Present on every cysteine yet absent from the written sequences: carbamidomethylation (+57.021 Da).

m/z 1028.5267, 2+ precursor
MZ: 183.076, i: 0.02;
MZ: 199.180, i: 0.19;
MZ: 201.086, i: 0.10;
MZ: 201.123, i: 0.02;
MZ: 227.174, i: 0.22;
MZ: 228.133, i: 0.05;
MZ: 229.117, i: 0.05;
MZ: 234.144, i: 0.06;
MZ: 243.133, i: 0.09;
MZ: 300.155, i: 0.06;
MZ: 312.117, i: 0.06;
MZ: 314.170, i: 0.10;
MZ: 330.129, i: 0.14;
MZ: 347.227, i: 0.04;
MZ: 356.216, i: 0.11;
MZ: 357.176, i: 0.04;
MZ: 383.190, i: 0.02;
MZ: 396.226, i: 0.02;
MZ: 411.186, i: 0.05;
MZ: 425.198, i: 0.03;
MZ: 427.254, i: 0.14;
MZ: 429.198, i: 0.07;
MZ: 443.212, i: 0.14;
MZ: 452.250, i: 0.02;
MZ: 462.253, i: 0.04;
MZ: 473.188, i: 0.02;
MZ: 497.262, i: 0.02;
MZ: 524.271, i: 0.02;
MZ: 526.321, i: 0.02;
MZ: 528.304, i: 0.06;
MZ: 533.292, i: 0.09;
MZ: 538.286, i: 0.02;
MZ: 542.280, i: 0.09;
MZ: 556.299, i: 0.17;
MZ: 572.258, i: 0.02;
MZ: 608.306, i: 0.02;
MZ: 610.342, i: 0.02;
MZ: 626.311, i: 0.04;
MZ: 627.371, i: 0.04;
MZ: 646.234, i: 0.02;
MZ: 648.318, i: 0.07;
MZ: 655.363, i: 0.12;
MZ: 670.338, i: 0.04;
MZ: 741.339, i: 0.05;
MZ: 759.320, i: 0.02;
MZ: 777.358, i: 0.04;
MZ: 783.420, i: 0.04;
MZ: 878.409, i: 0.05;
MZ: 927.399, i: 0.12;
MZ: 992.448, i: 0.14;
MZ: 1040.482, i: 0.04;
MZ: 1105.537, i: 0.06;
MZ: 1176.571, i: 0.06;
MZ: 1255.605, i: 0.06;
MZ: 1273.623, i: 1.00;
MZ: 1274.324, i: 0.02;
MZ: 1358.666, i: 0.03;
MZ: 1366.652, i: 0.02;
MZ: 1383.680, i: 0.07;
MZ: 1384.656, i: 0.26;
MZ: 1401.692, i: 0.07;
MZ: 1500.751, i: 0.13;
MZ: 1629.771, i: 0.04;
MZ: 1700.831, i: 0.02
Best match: LLEAEVQPAINTEDADLSK (prob. 99%)
Modifications: none; Theoretical neutral mass: 2055.0372 Da; Precursor mass error: +0.8 ppm; Share of listed intensity explained: 85%
Fragment ions: y12 (1273.62), y13-17 (1384.66), b2 (227.17), a2 (199.18), b5 (556.30), y9 (992.45), int LEAE (443.21), b4 (427.25), int EAE (330.13), y14 (1500.75), b6 (655.36), b3 (356.22), int LEA (314.17), int EA (201.09), y5 (533.29), int LE (243.13), y6 (648.32), y13 (1401.69), y13-18 (1383.68), int EAEV (429.20), int AEV (300.16), y10 (1105.54), a5 (528.30), y11 (1176.57), y2 (234.14), y12-18 (1255.61), int EAE-18 (312.12), int EV (229.12), y8 (878.41), int VQ (228.13), y4 (462.25), b7 (783.42), y7 (777.36), y3 (347.23), int EVQ (357.18), int PAINTE (626.31), a6 (627.37), int LS (201.12), b5-18 (538.29), int EA-18 (183.08), y16 (1700.83)

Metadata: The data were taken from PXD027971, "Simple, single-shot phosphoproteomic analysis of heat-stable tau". The study's record names Macaca mulatta and Rattus norvegicus. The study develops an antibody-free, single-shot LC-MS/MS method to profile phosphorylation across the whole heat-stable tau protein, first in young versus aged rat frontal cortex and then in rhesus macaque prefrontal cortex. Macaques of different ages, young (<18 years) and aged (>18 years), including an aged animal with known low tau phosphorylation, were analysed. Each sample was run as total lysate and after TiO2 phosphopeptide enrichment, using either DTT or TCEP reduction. Recorded for this sample: material: dorsolateral prefrontal cortex; time: 19.5 years of age; age group: aged, low tau phosphorylation; extract: heat-stable fraction, total lysate (unenriched). Proteins were subjected to digestion with trypsin. Acquired on Q Exactive.